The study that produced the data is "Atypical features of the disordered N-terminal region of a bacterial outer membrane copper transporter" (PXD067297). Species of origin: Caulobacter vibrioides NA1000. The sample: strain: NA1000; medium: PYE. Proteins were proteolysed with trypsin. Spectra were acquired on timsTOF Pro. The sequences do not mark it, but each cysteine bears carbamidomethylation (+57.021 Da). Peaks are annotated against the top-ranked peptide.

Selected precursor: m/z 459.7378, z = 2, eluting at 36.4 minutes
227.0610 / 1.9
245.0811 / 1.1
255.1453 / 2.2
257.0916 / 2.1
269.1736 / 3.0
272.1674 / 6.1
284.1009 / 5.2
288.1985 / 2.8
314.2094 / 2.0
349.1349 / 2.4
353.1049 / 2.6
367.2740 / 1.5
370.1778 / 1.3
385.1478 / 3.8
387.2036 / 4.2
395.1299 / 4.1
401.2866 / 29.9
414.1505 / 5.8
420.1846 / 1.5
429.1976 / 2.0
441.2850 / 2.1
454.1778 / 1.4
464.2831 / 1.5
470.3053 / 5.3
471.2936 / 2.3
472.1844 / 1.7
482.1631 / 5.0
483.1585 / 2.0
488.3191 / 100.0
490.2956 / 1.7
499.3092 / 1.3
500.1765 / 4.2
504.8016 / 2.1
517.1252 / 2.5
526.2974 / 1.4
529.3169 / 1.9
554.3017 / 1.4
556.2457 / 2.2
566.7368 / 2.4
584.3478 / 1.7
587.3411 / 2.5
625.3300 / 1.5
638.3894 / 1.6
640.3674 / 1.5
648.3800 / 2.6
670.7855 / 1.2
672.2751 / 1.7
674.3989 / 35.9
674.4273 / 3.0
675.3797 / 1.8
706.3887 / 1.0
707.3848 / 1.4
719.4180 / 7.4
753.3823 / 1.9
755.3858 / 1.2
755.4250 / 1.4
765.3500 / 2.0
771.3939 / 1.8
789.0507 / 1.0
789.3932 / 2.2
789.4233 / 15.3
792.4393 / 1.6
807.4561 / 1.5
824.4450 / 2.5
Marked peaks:
* 401.2866 = y(3) +ILR
* 488.3191 = y(4) +S
* 674.3989 = y(5) +W
* 789.4233 = y(6) +D
* 470.3053 = y(4)-H2O
* 471.2936 = y(4)-NH3
* 500.1765 = b(4)-H2O
* 314.2094 = int. SIL
* 387.2036 = int. WSI
Peptide: EDWSILR
Confidence: firm
Elemental formula: C41H63N11O13; Theoretical neutral mass: 917.4607 Da; Share of listed intensity explained: 61%; Bond coverage: 4 of 6; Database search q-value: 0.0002; Protein match: NADH-quinone oxidoreductase (nuoG, A0A0H3C8S6); Organism: Caulobacter vibrioides